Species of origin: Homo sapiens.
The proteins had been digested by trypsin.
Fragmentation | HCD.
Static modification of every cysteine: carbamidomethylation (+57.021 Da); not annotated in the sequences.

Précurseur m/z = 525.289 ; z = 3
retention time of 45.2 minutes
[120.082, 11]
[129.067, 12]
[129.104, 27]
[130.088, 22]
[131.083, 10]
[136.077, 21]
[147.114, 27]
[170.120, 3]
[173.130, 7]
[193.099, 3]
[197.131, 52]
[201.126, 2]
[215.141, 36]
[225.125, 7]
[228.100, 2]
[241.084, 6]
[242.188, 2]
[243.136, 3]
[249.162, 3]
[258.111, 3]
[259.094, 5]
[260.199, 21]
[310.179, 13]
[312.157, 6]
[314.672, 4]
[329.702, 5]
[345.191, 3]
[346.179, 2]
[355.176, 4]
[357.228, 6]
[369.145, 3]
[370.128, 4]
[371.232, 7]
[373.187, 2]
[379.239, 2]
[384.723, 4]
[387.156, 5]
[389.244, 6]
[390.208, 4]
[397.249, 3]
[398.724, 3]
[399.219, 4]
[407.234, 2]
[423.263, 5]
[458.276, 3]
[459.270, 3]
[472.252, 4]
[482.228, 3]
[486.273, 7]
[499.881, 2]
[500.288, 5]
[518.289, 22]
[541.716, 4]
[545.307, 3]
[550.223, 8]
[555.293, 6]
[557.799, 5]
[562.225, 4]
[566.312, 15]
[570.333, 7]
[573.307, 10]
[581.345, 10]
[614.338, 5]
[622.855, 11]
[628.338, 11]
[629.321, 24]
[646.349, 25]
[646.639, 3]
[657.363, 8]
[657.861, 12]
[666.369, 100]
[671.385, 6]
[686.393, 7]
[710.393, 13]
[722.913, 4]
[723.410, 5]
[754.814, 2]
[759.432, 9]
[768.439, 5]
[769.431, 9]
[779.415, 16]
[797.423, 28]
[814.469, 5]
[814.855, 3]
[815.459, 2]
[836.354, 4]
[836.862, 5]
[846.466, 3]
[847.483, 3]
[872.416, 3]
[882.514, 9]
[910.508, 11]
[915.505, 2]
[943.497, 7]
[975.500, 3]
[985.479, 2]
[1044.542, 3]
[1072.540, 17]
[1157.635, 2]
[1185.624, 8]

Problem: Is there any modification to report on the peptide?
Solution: Nope.

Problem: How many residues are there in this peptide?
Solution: 13 residues long.

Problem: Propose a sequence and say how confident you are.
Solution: {"EISLRESLQEELK": "99%"}

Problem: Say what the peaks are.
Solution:
y1-H2O: 129.10
y1-NH3: 130.09
y1: 147.11
internal IS-CO: 173.13
internal IS: 201.13
a2: 215.14
b2-H2O: 225.13
internal EE-H2O: 241.08
y2-H2O: 242.19
b2: 243.14
internal QE: 258.11
internal EE: 259.09
y2: 260.20
b3-H2O: 312.16
y5-H2O++: 314.67
internal RES-H2O: 355.18
internal SLR: 357.23
internal QEE-H2O: 369.15
y3-H2O: 371.23
internal RES: 373.19
internal QEE: 387.16
y3: 389.24
b7-H2O++: 399.22
internal SLRE: 486.27
y4: 518.29
y9-NH3++: 557.80
y9++: 566.31
b5-H2O: 581.35
y10-NH3++: 614.34
y10++: 622.86
y5-H2O: 628.34
y5-NH3: 629.32
y5: 646.35
y11-H2O++: 657.36
y11-NH3++: 657.86
y11++: 666.37
b6-H2O: 710.39
y12++: 722.91
y12++ isotope: 723.41
y6: 759.43
b7-H2O: 797.42
y7: 846.47
b8-H2O: 910.51
a10: 1157.64
b10: 1185.62

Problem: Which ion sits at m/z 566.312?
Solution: Ion: y9++. m/z: 566.312. Corresponds to the last 9 residues (RESLQEELK), charge 2+.

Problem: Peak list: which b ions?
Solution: b2 and b10.